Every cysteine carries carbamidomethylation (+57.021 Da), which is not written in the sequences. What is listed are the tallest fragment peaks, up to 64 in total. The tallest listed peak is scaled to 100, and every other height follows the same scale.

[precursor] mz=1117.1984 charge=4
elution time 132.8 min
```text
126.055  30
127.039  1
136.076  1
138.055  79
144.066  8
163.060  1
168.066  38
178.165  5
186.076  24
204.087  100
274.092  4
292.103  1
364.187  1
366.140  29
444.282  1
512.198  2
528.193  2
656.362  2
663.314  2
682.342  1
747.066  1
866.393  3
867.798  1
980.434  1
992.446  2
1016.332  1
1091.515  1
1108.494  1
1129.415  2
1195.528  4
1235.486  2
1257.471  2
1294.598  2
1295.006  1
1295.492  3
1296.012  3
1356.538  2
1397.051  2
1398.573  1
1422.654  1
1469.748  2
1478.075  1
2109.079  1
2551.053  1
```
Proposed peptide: unidentified
Measured neutral mass: 4464.764 Da

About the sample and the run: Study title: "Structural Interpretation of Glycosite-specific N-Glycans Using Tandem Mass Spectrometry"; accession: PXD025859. Sample details: organism: Mus musculus; material: brain; treatment: untreated; extract: C18 desalting, MAX then HILIC glycopeptide enrichment. enzyme=trypsin. MS2 spectra: HCD, acquired on Orbitrap Fusion Lumos.